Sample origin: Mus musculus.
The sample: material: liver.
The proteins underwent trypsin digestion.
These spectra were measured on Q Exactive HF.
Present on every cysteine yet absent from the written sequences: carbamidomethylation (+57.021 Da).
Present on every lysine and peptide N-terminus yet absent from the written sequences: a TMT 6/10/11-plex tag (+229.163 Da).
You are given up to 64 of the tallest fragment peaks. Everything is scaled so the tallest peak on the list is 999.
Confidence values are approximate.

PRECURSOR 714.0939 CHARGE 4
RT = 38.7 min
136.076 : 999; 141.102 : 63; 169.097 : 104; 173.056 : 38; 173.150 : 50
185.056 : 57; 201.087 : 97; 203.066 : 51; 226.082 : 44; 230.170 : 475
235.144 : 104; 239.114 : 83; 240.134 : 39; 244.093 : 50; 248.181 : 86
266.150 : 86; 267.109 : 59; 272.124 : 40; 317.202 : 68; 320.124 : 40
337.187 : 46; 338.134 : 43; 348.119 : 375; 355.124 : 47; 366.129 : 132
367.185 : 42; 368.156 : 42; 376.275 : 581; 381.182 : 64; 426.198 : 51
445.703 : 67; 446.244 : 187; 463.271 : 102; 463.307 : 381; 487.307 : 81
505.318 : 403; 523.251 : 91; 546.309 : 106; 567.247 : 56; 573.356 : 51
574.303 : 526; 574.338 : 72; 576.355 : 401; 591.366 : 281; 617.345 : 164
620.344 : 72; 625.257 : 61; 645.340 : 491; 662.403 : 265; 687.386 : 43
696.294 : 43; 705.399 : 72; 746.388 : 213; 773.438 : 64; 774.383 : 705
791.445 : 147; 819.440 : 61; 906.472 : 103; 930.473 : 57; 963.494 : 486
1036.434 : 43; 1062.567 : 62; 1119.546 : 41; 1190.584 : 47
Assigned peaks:
y1	376.275
y2	505.318
y3	576.355
y4	705.399
y5	819.440
y8	1119.546
y9	1190.584
b1	317.202
b2	446.244
b3	574.303
b4	645.340
b5	774.383
y2-H2O	487.307
y4-H2O	687.386
y6-NH3	930.473
y7-NH3++	523.251
a3	546.309
a4	617.345
a5	746.388
int(PAA)	240.134
int(AGD)	244.093
int(PPA)	266.150
int(PPAA)	337.187
int(THE)	368.156
int(QAEP)	426.198
intact tag	230.170
Peptide matches: {"SEQAEPPAAADTHEAGDQNEAEK": "very strong"}
Molecular formula: C112[13C]8H187N31[15N]2O47
Calculated mass: 2852.3466 Da
Matched intensity: 51%